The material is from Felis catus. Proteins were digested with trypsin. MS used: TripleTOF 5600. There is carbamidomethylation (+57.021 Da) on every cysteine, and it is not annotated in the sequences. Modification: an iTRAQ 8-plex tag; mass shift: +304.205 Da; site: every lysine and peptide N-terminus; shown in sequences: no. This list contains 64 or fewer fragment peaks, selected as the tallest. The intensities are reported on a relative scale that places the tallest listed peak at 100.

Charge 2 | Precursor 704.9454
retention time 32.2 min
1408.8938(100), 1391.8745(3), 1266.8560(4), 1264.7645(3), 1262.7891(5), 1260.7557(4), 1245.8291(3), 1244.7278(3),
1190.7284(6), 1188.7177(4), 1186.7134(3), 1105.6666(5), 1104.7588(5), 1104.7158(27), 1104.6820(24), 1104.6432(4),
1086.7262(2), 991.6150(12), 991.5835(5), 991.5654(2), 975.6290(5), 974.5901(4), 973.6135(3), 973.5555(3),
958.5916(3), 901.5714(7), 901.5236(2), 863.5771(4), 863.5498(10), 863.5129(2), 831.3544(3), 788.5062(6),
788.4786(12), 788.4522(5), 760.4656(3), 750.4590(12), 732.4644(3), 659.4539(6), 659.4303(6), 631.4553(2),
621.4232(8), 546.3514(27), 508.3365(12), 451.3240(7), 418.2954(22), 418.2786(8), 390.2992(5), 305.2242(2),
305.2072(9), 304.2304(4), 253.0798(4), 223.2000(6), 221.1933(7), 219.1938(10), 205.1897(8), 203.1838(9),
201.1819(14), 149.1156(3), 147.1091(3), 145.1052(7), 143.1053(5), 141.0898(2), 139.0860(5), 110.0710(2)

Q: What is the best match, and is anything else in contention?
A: LQIELGK (99%)

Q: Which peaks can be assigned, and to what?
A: 451.3240 y1 | 508.3365 y2 | 621.4232 y3 | 750.4590 y4 | 863.5498 y5 | 991.6150 y6 | 418.2954 b1 | 546.3514 b2 | 659.4303 b3 | 788.4786 b4 | 901.5714 b5 | 958.5916 b6 | 732.4644 y4-H2O | 973.6135 y6-H2O | 974.5901 y6-NH3 | 390.2992 a1 | 631.4553 a3 | 1408.8938 precursor

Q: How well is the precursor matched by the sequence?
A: That is an error of -10.5 ppm, since the calculated m/z is 704.9528.

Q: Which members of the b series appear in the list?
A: b1, b2, b3, b4, b5 and b6.

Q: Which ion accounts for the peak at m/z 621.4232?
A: What appears at m/z 621.4232 is y3, namely the last 3 residues (LGK), charge 1+.